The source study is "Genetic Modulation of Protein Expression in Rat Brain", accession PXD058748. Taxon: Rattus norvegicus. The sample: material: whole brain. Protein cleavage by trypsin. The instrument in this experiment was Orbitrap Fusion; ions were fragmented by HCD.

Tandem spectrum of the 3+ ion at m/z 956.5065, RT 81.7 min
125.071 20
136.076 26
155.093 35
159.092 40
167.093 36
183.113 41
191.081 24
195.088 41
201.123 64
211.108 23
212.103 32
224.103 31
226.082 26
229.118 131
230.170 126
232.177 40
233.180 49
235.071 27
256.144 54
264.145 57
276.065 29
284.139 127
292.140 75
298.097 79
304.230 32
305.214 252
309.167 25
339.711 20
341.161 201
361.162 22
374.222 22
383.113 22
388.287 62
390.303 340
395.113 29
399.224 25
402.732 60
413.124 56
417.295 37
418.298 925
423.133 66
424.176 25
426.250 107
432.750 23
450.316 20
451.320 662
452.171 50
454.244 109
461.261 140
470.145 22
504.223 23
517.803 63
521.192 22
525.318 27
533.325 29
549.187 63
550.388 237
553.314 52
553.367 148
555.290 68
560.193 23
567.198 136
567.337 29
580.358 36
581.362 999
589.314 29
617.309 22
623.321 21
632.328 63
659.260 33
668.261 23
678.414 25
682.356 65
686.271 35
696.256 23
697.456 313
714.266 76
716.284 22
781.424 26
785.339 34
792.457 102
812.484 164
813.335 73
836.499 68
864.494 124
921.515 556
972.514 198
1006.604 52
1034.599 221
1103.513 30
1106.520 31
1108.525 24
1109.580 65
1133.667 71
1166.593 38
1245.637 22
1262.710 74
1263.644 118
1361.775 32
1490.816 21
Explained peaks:
- y1, 451.320
- y2, 550.388
- y3, 697.456
- y4, 812.484
- y5, 972.514
- y6, 1109.580
- y6++, 555.290
- y7, 1166.593
- y8, 1263.644
- y8++, 632.328
- b1, 418.298
- b2, 581.362
- b3, 678.414
- b4, 864.494
- b5, 921.515
- b6, 1034.599
- b7, 1133.667
- b8, 1262.710
- b9, 1361.775
- b10, 1490.816
- y8-H2O, 1245.637
- y8-H2O++, 623.321
- a1, 390.303
- a2, 553.367
- a4, 836.499
- a6, 1006.604
- internal-GH-CO, 167.093
- internal-GH, 195.088
- internal-VE-CO, 201.123
- internal-VE-H2O, 211.108
- internal-NP, 212.103
- internal-VE, 229.118
- internal-PW-CO, 256.144
- internal-C[Carbamidomethyl]D, 276.065
- internal-PW, 284.139
- internal-PGH, 292.140
- internal-HC[Carbamidomethyl], 298.097
- internal-PWG, 341.161
- internal-GIVE, 399.224
- internal-HC[Carbamidomethyl]D, 413.124
- internal-C[Carbamidomethyl]DF, 423.133
- internal-PGHC[Carbamidomethyl], 452.171
- internal-PWGI, 454.244
- internal-GHC[Carbamidomethyl]D, 470.145
- internal-YPWG, 504.223
- internal-PWGIV, 553.314
- internal-HC[Carbamidomethyl]DF, 560.193
- internal-PGHC[Carbamidomethyl]D, 567.198
- internal-PWGIVE, 682.356
- internal-PGHC[Carbamidomethyl]DF, 714.266
- Y immonium, 136.076
- W immonium, 159.092
- tag ion, 305.214
Peptide call: [TMTpro]-LYPWGIVEVENPGHC[Carbamidomethyl]DFVK[TMTpro]
Assignment confidence: near certain, 99%
Other candidates: none found
PTMs: a TMTpro tag on the N-terminus, carbamidomethylation on C15 and a TMTpro tag on K19
Precursor mass error: +0.1 ppm
Matched intensity: 80%
Cleavages seen: 18 of 18
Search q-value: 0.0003
Order taken from the database: none